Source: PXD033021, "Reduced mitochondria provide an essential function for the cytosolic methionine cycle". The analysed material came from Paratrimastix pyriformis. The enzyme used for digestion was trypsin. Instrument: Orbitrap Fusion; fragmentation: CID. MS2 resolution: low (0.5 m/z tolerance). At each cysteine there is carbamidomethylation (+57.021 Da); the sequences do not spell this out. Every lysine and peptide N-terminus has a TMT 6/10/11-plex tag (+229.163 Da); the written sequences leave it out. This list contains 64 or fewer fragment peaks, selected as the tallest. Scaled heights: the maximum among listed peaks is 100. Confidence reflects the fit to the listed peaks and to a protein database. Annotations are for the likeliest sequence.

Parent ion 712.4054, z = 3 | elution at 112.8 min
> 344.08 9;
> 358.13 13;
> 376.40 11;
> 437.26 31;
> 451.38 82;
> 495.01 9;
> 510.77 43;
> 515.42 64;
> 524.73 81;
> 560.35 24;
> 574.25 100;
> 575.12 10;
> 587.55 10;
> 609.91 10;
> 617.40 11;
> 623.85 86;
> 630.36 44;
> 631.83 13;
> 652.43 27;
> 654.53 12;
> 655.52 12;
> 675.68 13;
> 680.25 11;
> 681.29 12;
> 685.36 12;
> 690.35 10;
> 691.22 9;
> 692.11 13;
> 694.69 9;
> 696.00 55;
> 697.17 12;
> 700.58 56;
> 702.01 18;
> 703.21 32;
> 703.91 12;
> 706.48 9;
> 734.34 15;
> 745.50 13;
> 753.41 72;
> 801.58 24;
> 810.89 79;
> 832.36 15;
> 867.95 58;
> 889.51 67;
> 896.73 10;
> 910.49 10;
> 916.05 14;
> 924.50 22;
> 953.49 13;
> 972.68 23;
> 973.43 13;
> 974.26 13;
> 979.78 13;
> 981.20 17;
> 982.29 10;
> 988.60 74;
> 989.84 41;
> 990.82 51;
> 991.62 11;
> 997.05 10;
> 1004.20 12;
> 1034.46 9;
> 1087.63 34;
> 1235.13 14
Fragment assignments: y_4 at 515.42, y_5 at 630.36, y_6 at 745.50, y_7 at 832.36, y_8 at 889.51, y_9 at 988.60, y_9²⁺ at 495.01, y_10 at 1087.63, b_1 at 587.55, b_3²⁺ at 451.38, b_6²⁺ at 623.85, b_7²⁺ at 652.43, b_8²⁺ at 696.00, b_9²⁺ at 753.41, b_10²⁺ at 810.89, b_11²⁺ at 867.95, b_12²⁺ at 924.50, b_13²⁺ at 981.20, precursor-H2O³⁺ at 706.48
Candidate: KQWFVVGSDDNILR
Confidence: almost certain, 99%
Not ruled out: n/a
Modifications: only the fixed ones
Formula: C92[13C]8H157N23[15N]2O26
Calculated monoisotopic mass: 2134.1941 Da
Precursor mass error: +0.1 ppm
Share of listed intensity explained: 48%
Backbone bonds with an ion: 12 of 13
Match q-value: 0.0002
Species: Paratrimastix pyriformis
Order not fixed by the main ion series: Q2-W3